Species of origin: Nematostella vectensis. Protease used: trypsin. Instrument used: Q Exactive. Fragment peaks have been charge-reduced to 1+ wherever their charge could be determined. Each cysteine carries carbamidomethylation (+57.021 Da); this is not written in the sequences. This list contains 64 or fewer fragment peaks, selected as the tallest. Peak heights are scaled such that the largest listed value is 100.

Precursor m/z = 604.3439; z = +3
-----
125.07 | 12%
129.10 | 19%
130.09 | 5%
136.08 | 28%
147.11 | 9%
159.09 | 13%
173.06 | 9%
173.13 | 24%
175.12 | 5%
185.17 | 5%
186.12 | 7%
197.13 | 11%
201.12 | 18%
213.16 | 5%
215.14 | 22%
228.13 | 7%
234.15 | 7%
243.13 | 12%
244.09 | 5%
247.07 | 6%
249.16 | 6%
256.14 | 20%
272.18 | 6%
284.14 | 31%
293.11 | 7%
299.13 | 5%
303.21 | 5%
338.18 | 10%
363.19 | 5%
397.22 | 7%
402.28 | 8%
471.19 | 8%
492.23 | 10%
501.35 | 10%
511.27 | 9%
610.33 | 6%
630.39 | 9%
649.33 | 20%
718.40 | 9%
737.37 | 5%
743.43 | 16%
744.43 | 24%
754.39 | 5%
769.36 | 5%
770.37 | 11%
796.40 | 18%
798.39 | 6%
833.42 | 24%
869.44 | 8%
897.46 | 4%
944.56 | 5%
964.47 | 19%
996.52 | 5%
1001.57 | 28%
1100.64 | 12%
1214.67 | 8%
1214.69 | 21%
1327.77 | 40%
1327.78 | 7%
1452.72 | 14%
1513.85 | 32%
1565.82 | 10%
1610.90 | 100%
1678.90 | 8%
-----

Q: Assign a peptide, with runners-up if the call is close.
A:
1. ISPWINVGSLNEVVRK (confidence 99%)

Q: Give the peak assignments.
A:
1610.90,y14
1327.77,y12
1513.85,y13
284.14,PW internal
1001.57,y9
173.13,a2
744.43,y6
1214.69,y11
256.14,PW-28 internal
129.10,y1-18
201.12,b2
159.09,W immonium
1100.64,y10
501.35,y4
511.27,PWIN internal
630.39,y5
147.11,y1
402.28,y3
228.13,IN internal
397.22,PWI internal
610.33,PWINV internal
303.21,y2
244.09,NE internal
944.56,y8
130.09,y1-17